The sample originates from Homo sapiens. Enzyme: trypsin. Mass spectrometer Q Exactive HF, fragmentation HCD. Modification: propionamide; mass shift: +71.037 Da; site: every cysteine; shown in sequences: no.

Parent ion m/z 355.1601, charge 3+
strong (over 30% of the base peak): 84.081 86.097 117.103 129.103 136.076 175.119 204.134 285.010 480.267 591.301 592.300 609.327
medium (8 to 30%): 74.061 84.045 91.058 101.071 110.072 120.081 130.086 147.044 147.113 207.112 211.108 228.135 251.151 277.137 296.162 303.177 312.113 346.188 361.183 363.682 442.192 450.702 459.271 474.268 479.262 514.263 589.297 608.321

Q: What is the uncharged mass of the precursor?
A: The calculation (m/z − 1.00728) × 3 returns 1062.458 Da.

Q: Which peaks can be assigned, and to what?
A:
84.045: immonium E-H2O
86.097: immonium L/I
110.072: immonium H
136.076: immonium Y
175.119: y1
361.183: y3
363.682: y6++
442.192: y7-NH3++
450.702: y7++
474.268: y4
589.297: y5

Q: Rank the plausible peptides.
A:
1. YCHDLGER (99%)

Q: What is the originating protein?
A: Myb-binding protein 1A (MYBBP1A, Q9BQG0), residues 889 to 896.

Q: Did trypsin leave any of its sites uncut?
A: None present.